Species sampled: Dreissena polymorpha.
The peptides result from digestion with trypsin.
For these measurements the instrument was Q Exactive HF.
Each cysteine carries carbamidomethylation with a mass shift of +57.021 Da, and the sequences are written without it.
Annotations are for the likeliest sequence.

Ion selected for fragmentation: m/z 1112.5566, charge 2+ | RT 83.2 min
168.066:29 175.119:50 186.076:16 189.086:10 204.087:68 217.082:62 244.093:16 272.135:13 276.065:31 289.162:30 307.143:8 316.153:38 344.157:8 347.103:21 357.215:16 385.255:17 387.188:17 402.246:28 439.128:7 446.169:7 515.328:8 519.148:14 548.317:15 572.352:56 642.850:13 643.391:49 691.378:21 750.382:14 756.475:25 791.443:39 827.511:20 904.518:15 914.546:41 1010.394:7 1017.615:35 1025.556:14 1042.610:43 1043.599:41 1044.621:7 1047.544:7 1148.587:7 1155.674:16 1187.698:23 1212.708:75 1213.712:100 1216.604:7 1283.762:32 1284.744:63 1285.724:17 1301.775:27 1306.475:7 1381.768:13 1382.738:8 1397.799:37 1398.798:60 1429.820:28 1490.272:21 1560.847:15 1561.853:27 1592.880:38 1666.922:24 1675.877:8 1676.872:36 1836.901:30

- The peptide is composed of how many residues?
  A total of 19 residues.

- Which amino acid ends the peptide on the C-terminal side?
  Arginine (R)

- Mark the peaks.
  175.119 = y1; 276.065 = b2; 357.215 = internal ISGV; 385.255 = y3; 519.148 = b4; 548.317 = y4; 791.443 = y7; 904.518 = y8; 1017.615 = y9; 1187.698 = y11; 1283.762 = y12-H2O; 1284.744 = y12-NH3; 1301.775 = y12; 1429.820 = y13; 1592.880 = y14

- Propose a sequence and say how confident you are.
  DCNELYQNGILISGVYPIR
Reliability: high, 99%
Next best: none in contention

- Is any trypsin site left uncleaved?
  No.

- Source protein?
  Fibrinogen C-terminal domain-containing protein (DPMN_007927, A0A9D4MU65), residues 109 to 127.

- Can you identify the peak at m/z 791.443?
  The ion y7 gives the peak at m/z 791.443; it corresponds to the last 7 residues (SGVYPIR), charge 1+.

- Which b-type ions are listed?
  b2 and b4.